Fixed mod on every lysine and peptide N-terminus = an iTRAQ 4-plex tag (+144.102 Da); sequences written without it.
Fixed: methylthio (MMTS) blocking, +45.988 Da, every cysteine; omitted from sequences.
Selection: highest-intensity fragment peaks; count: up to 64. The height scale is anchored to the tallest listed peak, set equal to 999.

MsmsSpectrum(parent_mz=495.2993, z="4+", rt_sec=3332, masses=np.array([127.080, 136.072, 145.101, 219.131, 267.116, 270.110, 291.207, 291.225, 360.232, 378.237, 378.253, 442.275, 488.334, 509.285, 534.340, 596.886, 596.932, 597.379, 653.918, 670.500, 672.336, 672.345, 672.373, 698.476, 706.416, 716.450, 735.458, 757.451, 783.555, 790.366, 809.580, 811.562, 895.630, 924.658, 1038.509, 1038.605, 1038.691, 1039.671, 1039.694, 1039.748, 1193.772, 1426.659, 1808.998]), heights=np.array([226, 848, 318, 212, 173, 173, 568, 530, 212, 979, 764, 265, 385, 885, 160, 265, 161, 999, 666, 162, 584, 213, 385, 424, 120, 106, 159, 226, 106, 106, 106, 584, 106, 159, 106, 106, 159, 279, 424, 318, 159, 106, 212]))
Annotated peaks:
- y2 +SK, 378.25
- y3 +M, 509.29
- y4 +Y, 672.35
- b2 +AK, 488.33
- b4 +PI, 698.48
- b5 +I, 811.56
- b6 +I, 924.66
- b7 +D, 1039.67
- b9 +PG, 1193.77
- b9^2, 597.38
- b10^2 +L, 653.92
- b11^2 +Y, 735.46
- y2-18, 360.23
Proposed peptide: AKPIIIDPGLYMSK (confident)
Modified residues: only the fixed ones | Formula: C84[13C]9H156N19[15N]3O22S | Theoretical neutral mass: 1977.1698 Da | Share of listed intensity explained: 41% | Neutral mass: 1977.168 Da | Residues whose order the peaks leave open: A1-K2, P3-I4, P8-G9, S13-K14

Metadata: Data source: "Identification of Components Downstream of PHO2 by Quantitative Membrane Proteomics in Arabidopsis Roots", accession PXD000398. The sample material stems from Arabidopsis thaliana. Peptides were generated by digestion with trypsin. Mass spectrometer used: TripleTOF 5600.